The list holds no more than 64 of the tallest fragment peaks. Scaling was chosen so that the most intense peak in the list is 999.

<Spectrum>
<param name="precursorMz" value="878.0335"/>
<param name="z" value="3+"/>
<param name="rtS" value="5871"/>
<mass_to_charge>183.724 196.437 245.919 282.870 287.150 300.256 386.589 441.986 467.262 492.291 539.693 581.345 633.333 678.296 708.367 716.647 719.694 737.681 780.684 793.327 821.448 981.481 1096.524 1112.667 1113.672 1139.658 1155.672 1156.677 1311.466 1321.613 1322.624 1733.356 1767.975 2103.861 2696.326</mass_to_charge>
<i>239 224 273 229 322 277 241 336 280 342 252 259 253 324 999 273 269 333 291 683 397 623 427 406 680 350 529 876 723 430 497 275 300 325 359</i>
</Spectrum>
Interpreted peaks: 492.291 (y_4), 708.367 (y_6), 821.448 (y_7), 981.481 (y_8), 1321.613 (y_11), 678.296 (b_5), 793.327 (b_6), 1311.466 (b_10), 287.150 (b_2-NH3), 1322.624 (y_11 isotope)
Candidate peptides:
1) FRC[Carbamidomethyl]DVDC[Carbamidomethyl]QDDPENC[Carbamidomethyl]ISEGLFR (fairly high, 90%)
Chemical formula: C107H162N32O40S3 | Theoretical neutral mass: 2631.0788 Da | Share of listed intensity explained: 38% | Protein: Alpha-galactosidase (NAGA, A0A671TUY4) | Residues: 38-58 | Observed mass: 2631.079 Da | Residues whose order the peaks leave open: F1-V5, C7-D10, P11-N13, S16-E17, G18-R21

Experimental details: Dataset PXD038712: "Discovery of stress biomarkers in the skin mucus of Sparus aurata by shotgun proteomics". The sample was sourced from Sparus aurata. Sample conditions: material: skin mucus; treatment: hypoxia. Digestion protease: trypsin. Spectra from Q Exactive.